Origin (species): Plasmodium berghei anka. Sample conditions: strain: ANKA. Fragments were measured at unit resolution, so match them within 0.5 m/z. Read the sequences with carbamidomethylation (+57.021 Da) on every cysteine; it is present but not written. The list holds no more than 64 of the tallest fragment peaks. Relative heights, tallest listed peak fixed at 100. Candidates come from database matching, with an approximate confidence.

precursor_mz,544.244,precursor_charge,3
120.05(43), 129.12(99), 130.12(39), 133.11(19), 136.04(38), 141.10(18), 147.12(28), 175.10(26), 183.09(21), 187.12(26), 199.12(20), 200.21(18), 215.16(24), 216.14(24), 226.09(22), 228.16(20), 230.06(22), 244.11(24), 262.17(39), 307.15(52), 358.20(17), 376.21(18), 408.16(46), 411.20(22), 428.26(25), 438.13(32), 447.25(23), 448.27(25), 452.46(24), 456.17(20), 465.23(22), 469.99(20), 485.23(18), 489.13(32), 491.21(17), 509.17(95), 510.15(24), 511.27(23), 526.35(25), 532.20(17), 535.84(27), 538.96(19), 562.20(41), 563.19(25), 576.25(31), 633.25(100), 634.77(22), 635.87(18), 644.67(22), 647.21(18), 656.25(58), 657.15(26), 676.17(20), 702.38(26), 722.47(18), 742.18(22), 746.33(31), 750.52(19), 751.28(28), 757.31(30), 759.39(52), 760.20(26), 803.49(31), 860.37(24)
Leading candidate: INDKCENTFTTCK
Certainty: 99%
PTMs: only the fixed ones | Molecular formula: C66H107N19O25S2 | Intensity explained: 37% | Cleavages seen: 9 of 12 | Observed mass: 1629.710 Da
Peak identities:
147.12 → y1 +K
307.15 → y2 +C
408.16 → y3 +T
509.17 → y4 +T
656.25 → y5 +F
757.31 → y6 +T
644.67 → y10 2+
702.38 → y11 2+ +D
759.39 → y12 2+ +N
228.16 → b2 +IN
438.13 → b7 2+
562.20 → b9 2+ +TF
129.12 → y1-H2O
491.21 → y4-H2O
120.05 → immonium F
510.15 → y4 13C
657.15 → y5 13C